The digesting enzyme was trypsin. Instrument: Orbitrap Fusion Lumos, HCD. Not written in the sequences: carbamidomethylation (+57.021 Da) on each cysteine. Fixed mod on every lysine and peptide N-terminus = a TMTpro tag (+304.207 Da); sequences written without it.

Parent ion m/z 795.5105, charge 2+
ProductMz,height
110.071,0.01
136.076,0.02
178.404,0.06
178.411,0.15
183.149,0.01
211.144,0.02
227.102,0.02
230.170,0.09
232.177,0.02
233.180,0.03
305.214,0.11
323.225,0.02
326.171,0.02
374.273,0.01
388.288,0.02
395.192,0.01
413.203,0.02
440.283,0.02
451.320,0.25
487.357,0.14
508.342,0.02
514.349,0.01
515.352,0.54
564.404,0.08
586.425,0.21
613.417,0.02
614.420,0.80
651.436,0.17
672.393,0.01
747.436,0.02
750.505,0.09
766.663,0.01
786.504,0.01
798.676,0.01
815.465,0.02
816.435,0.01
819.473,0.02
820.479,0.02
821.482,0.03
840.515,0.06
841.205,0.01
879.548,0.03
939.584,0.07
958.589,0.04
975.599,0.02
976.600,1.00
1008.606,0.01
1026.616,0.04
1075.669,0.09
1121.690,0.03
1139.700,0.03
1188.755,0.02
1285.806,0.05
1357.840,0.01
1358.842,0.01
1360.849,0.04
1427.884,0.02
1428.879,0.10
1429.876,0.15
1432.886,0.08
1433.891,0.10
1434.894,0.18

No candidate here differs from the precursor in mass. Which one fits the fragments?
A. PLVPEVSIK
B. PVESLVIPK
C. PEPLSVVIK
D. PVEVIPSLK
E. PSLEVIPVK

Candidate A.

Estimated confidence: almost certain
Annotated peaks:
y1	451.320
y2	564.404
y3	651.436
y4	750.505
y5	879.548
y6	976.600
y7	1075.669
y8	1188.755
b2	515.352
b3	614.420
b5	840.515
b6	939.584
b7	1026.616
b8	1139.700
y6-H2O	958.589
b7-H2O	1008.606
b8-H2O	1121.690
a1	374.273
a2	487.357
a3	586.425
p-H2O++	786.504
int. PE	227.102
int. VPE	326.171
int. PEVS	413.203
tag ion	305.214